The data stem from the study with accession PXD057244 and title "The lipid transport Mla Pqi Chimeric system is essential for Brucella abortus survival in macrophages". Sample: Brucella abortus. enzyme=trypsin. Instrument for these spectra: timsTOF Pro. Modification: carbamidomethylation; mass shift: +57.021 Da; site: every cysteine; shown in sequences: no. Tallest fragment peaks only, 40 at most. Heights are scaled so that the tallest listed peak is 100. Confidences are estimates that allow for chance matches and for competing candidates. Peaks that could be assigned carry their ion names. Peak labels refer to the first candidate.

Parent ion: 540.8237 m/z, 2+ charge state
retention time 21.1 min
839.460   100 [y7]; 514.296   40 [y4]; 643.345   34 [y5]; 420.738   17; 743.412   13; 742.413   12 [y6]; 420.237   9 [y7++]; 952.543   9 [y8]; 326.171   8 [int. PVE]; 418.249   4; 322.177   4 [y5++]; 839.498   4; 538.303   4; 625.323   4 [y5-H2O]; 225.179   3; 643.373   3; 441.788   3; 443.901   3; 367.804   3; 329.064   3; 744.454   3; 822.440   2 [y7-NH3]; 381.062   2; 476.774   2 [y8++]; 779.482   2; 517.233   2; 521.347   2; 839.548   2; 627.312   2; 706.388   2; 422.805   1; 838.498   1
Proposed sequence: KIPVEPIER (firm, 99%)
Intensity explained: 74%
Bond coverage: 5 of 8
From protein: FucU, fucose operon fucU protein (fucU, Q57CG6)
Species: Brucella abortus
Precursor neutral mass: 1079.633 Da